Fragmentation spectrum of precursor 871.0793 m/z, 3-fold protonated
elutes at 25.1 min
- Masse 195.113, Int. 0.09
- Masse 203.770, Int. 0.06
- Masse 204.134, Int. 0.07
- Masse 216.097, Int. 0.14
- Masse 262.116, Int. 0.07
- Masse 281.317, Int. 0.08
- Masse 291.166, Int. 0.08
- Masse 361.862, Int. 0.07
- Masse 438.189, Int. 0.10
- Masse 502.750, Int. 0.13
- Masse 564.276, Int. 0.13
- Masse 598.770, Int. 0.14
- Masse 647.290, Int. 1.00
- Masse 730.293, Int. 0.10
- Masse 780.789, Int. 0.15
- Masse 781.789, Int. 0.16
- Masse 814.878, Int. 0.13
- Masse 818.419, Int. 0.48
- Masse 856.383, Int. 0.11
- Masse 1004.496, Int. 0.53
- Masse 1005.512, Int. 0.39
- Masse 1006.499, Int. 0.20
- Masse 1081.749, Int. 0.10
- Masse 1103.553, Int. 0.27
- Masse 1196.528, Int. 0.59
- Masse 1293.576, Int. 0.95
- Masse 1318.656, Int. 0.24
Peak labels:
647.290 y11++
1293.576 y11
1196.528 y10
1004.496 b10
818.419 b9
1103.553 b11
1318.656 b13
598.770 y10++
216.097 int. TN
502.750 b10++
564.276 y5
856.383 y7
195.113 int. PP
291.166 y3
204.134 y2
Candidate: KFNVGGSGAWVTNPPENYESWSGK 0.90
Modifications: none
Chemical formula: C118H167N31O37
Monoisotopic mass: 2610.2139 Da
Explained intensity: 75%
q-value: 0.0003
Neutral mass: 2610.216 Da
Stretches of unproven order: K1-A9, T12-N13, P15-N17, Y18-E19, S20-W21, G23-K24

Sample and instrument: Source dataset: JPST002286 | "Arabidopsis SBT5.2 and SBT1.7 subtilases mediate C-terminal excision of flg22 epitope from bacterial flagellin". Recorded for this sample: organism: Arabidopsis thaliana; strain: Columbia; material: native 2D gel piece of submerged culture medium; genotype: wild type; medium: B5 liquid medium with 1% sucrose; extract: in-gel Lys-C/trypsin digest; in-gel activity: highest active spot. Digestion: trypsin. Peptides were fragmented with HCD and the spectra were recorded on Q Exactive.